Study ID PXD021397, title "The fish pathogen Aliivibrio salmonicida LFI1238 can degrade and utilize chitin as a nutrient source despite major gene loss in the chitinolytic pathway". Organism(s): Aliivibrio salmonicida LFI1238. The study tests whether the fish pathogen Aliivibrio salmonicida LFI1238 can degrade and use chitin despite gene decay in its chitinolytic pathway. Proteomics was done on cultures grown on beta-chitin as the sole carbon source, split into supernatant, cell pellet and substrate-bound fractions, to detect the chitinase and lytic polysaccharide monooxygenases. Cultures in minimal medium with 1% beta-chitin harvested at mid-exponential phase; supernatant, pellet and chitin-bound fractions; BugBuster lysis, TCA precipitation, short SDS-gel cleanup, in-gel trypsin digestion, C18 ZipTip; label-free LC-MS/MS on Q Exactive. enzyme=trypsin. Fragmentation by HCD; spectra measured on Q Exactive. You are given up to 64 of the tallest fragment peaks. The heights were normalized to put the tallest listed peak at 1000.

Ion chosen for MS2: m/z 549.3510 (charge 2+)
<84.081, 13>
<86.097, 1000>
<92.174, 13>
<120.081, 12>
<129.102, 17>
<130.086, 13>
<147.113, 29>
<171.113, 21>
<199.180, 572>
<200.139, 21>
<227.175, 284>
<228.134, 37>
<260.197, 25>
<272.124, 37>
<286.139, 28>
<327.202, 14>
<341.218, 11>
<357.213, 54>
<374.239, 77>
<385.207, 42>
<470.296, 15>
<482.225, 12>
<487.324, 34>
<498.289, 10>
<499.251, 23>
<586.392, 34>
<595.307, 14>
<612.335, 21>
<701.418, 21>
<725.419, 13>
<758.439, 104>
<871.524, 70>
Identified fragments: 147.113 is y1 +K, 260.197 is y2 +I, 374.239 is y3 +N, 487.324 is y4 +I, 586.392 is y5 +V, 701.418 is y6 +D, 758.439 is y7 +G, 871.524 is y8 +I, 227.175 is b2 +LL, 129.102 is y1-18, 130.086 is y1-17, 357.213 is y3-17, 470.296 is y4-17, 199.180 is a2, 171.113 is IG internal, 200.139 is IN-28 internal, 228.134 is IN internal, 272.124 is GDV internal, 286.139 is IGD internal, 327.202 is VIN internal, 341.218 is INI internal, 385.207 is IGDV internal, 84.081 is immonium K-17, 86.097 is immonium L/I
Candidate peptides:
1. LLIGDVINIK, probability 0.99
Molecular formula: C51H92N12O14
Calculated monoisotopic mass: 1096.6856 Da
Precursor mass error: +1.7 ppm
Bonds covered: 8 of 9
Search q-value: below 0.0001
Stretches of unproven order: none